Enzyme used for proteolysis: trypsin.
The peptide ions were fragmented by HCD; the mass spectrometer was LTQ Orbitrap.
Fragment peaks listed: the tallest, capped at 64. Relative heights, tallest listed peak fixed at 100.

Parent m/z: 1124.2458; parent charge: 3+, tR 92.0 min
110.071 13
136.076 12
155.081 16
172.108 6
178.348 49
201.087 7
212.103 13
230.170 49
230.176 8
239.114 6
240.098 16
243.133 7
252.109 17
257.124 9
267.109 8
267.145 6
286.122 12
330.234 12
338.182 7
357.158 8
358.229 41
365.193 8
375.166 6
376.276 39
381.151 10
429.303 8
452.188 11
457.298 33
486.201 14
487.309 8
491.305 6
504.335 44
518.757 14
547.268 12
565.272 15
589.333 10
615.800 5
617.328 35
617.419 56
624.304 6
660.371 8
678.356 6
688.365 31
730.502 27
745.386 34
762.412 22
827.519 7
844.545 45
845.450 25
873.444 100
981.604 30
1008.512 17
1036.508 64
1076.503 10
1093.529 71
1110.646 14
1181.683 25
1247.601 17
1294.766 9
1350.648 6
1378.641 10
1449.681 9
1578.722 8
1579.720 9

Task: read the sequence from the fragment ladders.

The precursor ion at m/z 1124.2458 carries charge 3+, so its neutral mass is 3369.716 Da.

Reading the y ions from the C-terminus, with water plus a proton (19.018) as the start:
y1 376.276: +357.258 = K(+229.16)
y2 504.335: +128.059 = Q
y3 617.419: +113.084 = L/I
y4 730.502: +113.083 = L/I
y5 844.545: +114.043 = N
y6 981.604: +137.059 = H
y7 1110.646: +129.042 = E
y8 1181.683: +71.037 = A
y9 1294.766: +113.083 = L/I
MH+ - last y ion: 2075.96 = an unassigned stretch

Reading from the N-terminal end, the b series starts at a proton (1.007):
b1 358.229: +357.222 = Q with the terminal +229.16
b2 457.298: +99.069 = V
b3 617.328: +160.030 = C(+57.02)
b4 688.365: +71.037 = A
b5 745.386: +57.021 = G
b6 873.444: +128.058 = Q
b7 1036.508: +163.064 = Y
b8 1093.529: +57.021 = G
b10 1247.601: +154.072 = a gap, perhaps G + P
b11 1378.641: +131.040 = M
b12 1449.681: +71.040 = A
b13 1578.722: +129.041 = E

From b 1578.722, y 1294.766 and the neutral mass: 498.24 = an unassigned stretch

Putting the steps together: [TMT6plex]-QVC[Carbamidomethyl]AGQYG(154.072 Da)MAE(498.24 Da)LAEHNLLQK[TMT6plex]. This is not a full sequence. L stands for leucine or isoleucine, which have the same mass.

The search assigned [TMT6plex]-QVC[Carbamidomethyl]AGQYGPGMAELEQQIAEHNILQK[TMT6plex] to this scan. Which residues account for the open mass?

154.072: PG, 154.074 by calculation
498.24: LEQQ, 498.244 by calculation
Its calculated mass is 3369.722 Da, and the precursor gives 3369.716.

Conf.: 0.99
Identified fragments:
| m/z | ion |
|---|---|
| 110.071 | H immonium |
| 136.076 | Y immonium |
| 155.081 | internal GP |
| 201.087 | internal AE |
| 212.103 | internal GPG |
| 230.170 | cleaved tag |
| 239.114 | internal EH-CO |
| 243.133 | internal EL |
| 252.109 | internal HN |
| 257.124 | internal QQ |
| 267.109 | internal EH |
| 286.122 | internal PGM |
| 330.234 | a1 |
| 357.158 | internal PGMA |
| 358.229 | b1 |
| 365.193 | internal HNI |
| 375.166 | internal YGPG |
| 376.276 | y1 |
| 381.151 | internal EHN |
| 429.303 | a2 |
| 452.188 | internal AEHN |
| 457.298 | b2 |
| 486.201 | internal PGMAE |
| 487.309 | y2-NH3 |
| 491.305 | y6(2+) |
| 504.335 | y2 |
| 589.333 | a3 |
| 617.328 | b3 |
| 617.419 | y3 |
| 660.371 | a4 |
| 688.365 | b4 |
| 730.502 | y4 |
| 745.386 | b5 |
| 827.519 | y5-NH3 |
| 844.545 | y5 |
| 845.450 | a6 |
| 873.444 | b6 |
| 981.604 | y6 |
| 1008.512 | a7 |
| 1036.508 | b7 |
| 1076.503 | b8-NH3 |
| 1093.529 | b8 |
| 1110.646 | y7 |
| 1181.683 | y8 |
| 1247.601 | b10 |
| 1294.766 | y9 |
| 1350.648 | a11 |
| 1378.641 | b11 |
| 1449.681 | b12 |
| 1578.722 | b13 |
| 1579.720 | b13 M+1 |